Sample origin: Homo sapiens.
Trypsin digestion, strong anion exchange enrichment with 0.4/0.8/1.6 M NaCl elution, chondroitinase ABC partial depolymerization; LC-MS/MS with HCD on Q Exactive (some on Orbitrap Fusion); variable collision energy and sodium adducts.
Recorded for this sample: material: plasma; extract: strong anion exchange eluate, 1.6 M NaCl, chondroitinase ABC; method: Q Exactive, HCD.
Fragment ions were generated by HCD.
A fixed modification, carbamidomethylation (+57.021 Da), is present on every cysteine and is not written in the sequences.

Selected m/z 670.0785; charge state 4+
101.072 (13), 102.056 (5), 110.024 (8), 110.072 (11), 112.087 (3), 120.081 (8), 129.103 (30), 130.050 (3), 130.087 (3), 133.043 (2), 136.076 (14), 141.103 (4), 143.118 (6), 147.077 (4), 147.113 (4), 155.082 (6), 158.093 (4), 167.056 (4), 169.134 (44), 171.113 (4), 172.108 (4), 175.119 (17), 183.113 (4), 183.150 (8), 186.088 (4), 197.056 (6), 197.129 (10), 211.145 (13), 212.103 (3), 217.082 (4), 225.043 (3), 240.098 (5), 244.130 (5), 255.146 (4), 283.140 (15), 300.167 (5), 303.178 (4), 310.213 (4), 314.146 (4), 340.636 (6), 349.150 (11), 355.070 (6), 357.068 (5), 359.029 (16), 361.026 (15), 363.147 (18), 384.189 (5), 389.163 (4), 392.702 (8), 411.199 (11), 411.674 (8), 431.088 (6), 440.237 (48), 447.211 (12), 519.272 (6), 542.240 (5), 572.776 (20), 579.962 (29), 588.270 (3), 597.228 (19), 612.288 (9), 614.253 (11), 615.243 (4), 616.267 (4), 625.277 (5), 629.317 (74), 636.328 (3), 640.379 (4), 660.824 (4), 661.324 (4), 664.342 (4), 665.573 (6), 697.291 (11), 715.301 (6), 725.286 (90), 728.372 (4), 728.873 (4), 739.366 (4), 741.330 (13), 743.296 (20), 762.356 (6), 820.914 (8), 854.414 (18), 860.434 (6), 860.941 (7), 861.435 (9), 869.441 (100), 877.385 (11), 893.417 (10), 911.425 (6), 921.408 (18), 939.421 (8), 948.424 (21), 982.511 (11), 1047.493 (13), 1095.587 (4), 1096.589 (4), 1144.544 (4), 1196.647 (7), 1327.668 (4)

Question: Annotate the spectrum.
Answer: {"175.12": "y1", "303.18": "y3", "440.24": "y4", "612.29": "y6", "741.33": "y7", "854.41": "y8", "982.51": "y9", "1095.59": "y10", "1196.65": "y11", "1327.67": "y12", "664.34": "y12(2+)", "728.37": "y13(2+)", "820.91": "y15(2+)", "869.44": "y16(2+)", "579.96": "y16(3+)", "616.27": "b5", "158.09": "y1-NH3", "860.43": "y16-H2O(2+)", "101.07": "a1", "283.14": "int(PGQ)", "314.15": "int(GQQ)", "411.20": "int(PGQQ)", "542.24": "int(PGQQM)", "102.06": "immonium E", "110.07": "immonium H", "112.09": "immonium R-NH3", "728.87": "y13(2+) iso1", "860.94": "y16-H2O(2+) iso1", "1096.59": "y10 iso1"}

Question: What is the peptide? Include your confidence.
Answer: {"QSEDRQPVPGQQMTLKIEGDHGAR": 0.90}